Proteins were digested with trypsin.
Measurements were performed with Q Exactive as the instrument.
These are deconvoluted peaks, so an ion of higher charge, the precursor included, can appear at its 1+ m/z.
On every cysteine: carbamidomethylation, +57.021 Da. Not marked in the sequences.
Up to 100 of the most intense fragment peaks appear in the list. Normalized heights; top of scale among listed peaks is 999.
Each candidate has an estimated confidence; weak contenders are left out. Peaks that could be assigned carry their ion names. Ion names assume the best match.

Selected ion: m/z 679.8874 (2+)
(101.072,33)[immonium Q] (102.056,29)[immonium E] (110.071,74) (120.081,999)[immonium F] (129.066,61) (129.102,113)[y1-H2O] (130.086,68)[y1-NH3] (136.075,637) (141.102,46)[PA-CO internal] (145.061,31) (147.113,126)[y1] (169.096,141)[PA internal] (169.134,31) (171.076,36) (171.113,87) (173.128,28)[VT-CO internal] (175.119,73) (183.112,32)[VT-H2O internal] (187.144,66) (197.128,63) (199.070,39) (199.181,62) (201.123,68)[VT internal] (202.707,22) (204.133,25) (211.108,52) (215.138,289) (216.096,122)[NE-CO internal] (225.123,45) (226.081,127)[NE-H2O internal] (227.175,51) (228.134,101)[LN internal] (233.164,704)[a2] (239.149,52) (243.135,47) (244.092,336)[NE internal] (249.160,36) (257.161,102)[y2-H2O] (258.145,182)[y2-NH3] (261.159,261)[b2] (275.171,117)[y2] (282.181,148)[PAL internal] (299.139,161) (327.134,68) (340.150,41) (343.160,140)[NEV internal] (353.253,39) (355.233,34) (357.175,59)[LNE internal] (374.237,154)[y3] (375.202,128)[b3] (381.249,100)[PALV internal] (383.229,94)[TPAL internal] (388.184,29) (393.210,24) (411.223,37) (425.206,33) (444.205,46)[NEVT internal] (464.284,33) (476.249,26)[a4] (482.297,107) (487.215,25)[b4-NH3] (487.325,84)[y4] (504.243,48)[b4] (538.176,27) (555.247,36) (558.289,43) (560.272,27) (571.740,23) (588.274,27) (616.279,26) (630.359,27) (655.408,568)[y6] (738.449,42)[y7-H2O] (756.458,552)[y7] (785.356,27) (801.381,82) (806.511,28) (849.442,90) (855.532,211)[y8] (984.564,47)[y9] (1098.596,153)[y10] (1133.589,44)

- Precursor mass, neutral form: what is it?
  1357.760 Da [(m/z − 1.00728) × 2].

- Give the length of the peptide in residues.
  It has 12 residues.

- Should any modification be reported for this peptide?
  No reportable modification.

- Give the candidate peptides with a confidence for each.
  FLNEVTPALVQK
Confidence: very high, 99%

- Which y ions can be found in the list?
  y1, y2, y3, y4, y6, y7, y8, y9 and y10.

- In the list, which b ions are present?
  b2, b3 and b4.

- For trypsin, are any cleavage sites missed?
  No missed sites.

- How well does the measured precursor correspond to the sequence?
  With a calculated m/z of 679.8876, the error comes to -0.2 ppm.